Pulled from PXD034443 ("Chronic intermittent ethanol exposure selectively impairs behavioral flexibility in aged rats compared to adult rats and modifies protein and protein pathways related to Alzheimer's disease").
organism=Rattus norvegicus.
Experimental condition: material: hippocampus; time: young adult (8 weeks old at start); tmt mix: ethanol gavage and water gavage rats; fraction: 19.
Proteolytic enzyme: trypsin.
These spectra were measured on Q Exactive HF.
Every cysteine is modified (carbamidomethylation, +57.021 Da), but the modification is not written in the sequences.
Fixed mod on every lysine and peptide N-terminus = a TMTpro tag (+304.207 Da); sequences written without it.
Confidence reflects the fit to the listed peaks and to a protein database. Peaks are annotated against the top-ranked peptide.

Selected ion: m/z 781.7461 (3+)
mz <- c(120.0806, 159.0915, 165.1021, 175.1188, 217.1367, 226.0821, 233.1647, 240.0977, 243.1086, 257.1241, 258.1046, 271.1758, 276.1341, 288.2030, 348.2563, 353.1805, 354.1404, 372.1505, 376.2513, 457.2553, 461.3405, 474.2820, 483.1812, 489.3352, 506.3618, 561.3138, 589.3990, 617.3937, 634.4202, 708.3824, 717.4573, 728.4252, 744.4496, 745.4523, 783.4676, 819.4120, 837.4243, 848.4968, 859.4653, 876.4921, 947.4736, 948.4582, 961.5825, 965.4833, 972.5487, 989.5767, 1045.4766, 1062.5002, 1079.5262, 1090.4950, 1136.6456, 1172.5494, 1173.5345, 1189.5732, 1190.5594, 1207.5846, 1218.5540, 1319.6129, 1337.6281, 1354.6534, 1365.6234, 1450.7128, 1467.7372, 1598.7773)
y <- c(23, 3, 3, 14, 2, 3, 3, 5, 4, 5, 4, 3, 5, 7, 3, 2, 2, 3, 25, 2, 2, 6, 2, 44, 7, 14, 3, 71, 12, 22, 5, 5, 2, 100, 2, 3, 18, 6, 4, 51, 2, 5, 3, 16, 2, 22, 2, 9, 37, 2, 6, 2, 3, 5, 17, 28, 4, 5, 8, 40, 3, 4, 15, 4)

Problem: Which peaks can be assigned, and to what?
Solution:
| m/z | ion |
|---|---|
| 120.0806 | imm(F) |
| 159.0915 | imm(W) |
| 175.1188 | y1 |
| 243.1086 | internal QN |
| 257.1241 | internal QQ |
| 271.1758 | y2-17 |
| 276.1341 | internal FQ |
| 288.2030 | y2 |
| 348.2563 | a1 |
| 354.1404 | internal NQE-18 |
| 372.1505 | internal NQE |
| 376.2513 | b1 |
| 457.2553 | y3-17 |
| 461.3405 | a2 |
| 474.2820 | y3 |
| 489.3352 | b2 |
| 561.3138 | y4 |
| 589.3990 | a3 |
| 617.3937 | b3 |
| 708.3824 | y5 |
| 717.4573 | a4 |
| 728.4252 | b4-17 |
| 745.4523 | b4 |
| 819.4120 | y6-18 |
| 837.4243 | y6 |
| 848.4968 | a5 |
| 859.4653 | b5-17 |
| 876.4921 | b5 |
| 947.4736 | y7-18 |
| 948.4582 | y7-17 |
| 961.5825 | a6 |
| 965.4833 | y7 |
| 972.5487 | b6-17 |
| 989.5767 | b6 |
| 1062.5002 | y8-17 |
| 1079.5262 | y8 |
| 1136.6456 | b7 |
| 1189.5732 | y9-18 |
| 1190.5594 | y9-17 |
| 1207.5846 | y9 |
| 1337.6281 | y10-17 |
| 1354.6534 | y10 |
| 1450.7128 | y11-17 |
| 1467.7372 | y11 |
| 1598.7773 | y12 |

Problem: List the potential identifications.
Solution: AIQQMLFQNQEFSWLR - 99%

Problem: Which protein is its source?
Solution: Sodium-coupled neutral amino acid transporter 3 (Slc38a3, Q9JHZ9), residues 391 to 406.

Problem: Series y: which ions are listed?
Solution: y1, y2, y3, y4, y5, y6, y7, y8, y9, y10, y11 and y12.